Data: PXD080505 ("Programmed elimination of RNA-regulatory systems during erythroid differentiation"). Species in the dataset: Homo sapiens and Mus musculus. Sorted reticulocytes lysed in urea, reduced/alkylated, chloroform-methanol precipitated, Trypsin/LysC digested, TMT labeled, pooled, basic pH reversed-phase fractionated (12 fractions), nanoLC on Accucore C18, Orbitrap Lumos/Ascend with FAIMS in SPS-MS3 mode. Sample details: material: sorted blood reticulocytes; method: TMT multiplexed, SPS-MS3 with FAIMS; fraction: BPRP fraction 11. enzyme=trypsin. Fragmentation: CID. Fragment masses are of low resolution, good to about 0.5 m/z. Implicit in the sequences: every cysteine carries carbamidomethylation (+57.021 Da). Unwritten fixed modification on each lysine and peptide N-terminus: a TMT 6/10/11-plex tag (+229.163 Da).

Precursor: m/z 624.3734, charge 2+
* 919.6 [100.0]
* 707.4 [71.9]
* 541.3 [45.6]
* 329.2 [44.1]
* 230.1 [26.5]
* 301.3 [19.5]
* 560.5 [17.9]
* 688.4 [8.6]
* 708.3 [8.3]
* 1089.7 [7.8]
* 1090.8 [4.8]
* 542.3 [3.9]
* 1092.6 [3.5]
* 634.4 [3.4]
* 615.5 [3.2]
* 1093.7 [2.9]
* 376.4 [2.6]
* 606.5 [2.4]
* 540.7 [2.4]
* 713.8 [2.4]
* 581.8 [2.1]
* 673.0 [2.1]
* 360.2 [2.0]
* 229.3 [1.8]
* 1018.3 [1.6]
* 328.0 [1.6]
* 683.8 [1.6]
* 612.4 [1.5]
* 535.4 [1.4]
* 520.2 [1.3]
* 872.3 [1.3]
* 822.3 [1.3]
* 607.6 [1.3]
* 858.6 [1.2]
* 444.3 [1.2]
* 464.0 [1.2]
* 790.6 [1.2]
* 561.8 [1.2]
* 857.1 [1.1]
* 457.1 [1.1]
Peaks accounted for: a1 = 301.3; b1 = 329.2; y1 = 376.4; b3 = 541.3; y3 = 560.5; precursor-H2O++ = 615.5; b4 = 688.4; y4 = 707.4; y4 M+1 = 708.3; y6 = 919.6
Ranked matches: {"VPDFPSK": "probable"}
Mods: only the fixed ones; Chemical formula: C53[13C]8H96N10[15N]2O15; Precursor mass error: -0.4 ppm; Share of listed intensity explained: 78%; Cleavages seen: 4 of 6